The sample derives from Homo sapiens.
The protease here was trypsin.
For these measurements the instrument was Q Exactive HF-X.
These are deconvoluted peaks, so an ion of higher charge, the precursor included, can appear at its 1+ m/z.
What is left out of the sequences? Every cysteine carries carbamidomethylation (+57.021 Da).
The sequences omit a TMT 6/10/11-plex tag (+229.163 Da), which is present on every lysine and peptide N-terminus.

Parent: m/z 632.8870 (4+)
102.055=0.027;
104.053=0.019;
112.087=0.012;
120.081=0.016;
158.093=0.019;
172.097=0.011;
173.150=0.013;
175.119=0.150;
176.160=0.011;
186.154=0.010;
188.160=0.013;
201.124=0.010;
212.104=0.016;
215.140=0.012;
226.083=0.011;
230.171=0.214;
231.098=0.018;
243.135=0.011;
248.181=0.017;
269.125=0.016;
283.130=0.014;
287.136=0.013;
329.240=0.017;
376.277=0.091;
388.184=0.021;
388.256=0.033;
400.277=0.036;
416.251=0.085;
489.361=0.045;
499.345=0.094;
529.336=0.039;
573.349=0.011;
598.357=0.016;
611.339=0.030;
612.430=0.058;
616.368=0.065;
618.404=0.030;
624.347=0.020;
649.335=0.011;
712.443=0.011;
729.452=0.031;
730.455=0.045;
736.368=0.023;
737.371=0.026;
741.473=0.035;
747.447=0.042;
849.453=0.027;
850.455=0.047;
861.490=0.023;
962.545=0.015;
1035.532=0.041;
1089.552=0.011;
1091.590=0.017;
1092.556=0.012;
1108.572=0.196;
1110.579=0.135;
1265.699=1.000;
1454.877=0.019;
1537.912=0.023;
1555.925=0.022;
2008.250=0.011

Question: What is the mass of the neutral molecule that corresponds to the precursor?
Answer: Using (m/z − 1.00728) × 4, the mass is 2527.519 Da.

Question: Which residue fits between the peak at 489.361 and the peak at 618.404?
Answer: Taking the difference yields 129.043, in agreement with glutamate (E), residue mass 129.043.

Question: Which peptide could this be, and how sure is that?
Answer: VAVLENQNKTLIEELK
Confidence in the match: 99%
Alternatives: none found

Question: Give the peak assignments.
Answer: 102.055 immonium E, 230.171 whole tag, 329.240 b1, 376.277 y1, 400.277 b2, 489.361 y2, 499.345 b3, 612.430 b4, 618.404 y3, 741.473 b5, 747.447 y4, 1454.877 b9, 1537.912 b10-18, 1555.925 b10

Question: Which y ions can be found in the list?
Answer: y1, y2, y3 and y4.

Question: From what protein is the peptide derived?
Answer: Cyclic AMP-responsive element-binding protein 1 (CREB1, P16220), residues 301 to 316; the same sequence is also encoded elsewhere (other genes: 2).

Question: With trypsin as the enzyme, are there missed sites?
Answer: The number of missed sites is 1: after K9.